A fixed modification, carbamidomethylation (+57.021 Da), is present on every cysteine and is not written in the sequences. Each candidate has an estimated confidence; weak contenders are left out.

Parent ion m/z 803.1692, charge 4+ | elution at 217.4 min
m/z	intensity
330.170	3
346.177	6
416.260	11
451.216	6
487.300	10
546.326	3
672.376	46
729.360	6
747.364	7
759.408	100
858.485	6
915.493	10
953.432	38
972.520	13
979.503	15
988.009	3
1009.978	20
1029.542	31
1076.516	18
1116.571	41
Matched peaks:
  416.26 y4
  451.22 b4-NH3
  487.30 y5
  672.38 y7
  759.41 y8
  915.49 y10
  972.52 y11
  1029.54 y12
  1116.57 y13
Assignment: QPLELTESTEKFDIYVTVSGGGVSGQAGAIR
Confidence: fairly confident
Other contenders: none in contention
Modified residues: none
Monoisotopic mass: 3208.6252 Da
Precursor error: +7.0 ppm
Protein match: Small ribosomal subunit protein uS9 (rpsI, A0A2S3WWQ1)
Neutral mass: 3208.648 Da
Order not shown by the fragments: Q1-V18, G22-V23, G25-Q26, G28-R31

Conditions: Species of origin: Pseudomonas putida KT2440. Experimental condition: strain: PaW85 (KT2440 isogenic); material: whole cells; genotype: rluA deletion; medium: M9 glucose + casamino acids; time: mid-log phase. The proteins underwent trypsin digestion. The instrument in this experiment was LTQ Orbitrap XL.